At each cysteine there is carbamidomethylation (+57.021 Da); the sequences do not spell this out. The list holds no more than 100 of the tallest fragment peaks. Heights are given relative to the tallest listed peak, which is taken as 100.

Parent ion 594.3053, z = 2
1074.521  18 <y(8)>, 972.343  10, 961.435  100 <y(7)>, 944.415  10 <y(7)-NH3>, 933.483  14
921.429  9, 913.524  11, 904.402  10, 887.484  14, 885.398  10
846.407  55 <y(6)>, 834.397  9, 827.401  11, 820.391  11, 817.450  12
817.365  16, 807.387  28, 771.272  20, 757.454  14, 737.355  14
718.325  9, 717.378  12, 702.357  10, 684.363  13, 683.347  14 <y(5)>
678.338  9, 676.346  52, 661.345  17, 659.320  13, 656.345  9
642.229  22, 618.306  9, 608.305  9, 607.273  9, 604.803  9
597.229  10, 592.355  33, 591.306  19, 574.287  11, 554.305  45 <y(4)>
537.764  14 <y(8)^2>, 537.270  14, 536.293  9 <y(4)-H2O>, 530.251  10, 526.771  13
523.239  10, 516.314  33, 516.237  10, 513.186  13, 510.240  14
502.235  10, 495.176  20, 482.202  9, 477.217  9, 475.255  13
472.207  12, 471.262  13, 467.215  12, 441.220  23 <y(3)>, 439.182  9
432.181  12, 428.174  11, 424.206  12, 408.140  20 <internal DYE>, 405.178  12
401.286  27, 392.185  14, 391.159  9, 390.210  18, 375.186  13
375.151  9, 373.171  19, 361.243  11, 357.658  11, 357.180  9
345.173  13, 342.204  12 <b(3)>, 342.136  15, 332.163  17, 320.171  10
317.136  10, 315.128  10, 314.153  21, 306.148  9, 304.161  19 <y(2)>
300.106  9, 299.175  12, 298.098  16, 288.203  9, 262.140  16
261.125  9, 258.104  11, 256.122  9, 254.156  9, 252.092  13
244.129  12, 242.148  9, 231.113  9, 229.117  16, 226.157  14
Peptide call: LLDYELHER
Confidence: 99%
Alternatives: none in contention
PTMs: none
Formula: C53H82N14O17
Cleavages seen: 7 of 8

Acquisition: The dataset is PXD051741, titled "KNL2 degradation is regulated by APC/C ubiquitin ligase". Source species: Arabidopsis thaliana. The sample: extract: IgG bead affinity purification, in-gel tryptic digest. The enzyme used for digestion was trypsin. Spectra from maXis.